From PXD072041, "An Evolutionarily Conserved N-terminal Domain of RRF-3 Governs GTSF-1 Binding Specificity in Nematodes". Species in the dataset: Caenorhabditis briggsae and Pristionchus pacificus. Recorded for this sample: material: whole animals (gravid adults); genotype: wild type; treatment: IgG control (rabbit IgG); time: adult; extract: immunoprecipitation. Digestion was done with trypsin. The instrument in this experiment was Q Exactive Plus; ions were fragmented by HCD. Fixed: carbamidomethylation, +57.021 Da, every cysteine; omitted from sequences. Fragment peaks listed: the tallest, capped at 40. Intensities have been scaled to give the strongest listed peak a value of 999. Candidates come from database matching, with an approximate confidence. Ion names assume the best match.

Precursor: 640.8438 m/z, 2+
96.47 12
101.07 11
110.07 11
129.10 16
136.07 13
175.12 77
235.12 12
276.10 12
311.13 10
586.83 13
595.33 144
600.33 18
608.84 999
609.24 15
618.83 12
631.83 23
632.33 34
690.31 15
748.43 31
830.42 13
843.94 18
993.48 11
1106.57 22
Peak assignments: y1 at 175.12, y6 at 748.43, b2 at 276.10, b7 at 830.42, b8 at 993.48, b9 at 1106.57, parent-CH4SO++ at 608.84, parent-H2O++ at 631.83, parent-NH3++ at 632.33, Q immonium at 101.07, Y immonium at 136.07
Peptide call: M[Oxidation]QTRPVTYIR, almost certain
Modifications: oxidation on M1; Theoretical neutral mass: 1279.6707 Da; Intensity explained: 81%; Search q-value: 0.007; Measured neutral mass: 1279.673 Da; Stretches of unproven order: M1-Q2, T3-R4, P5-T7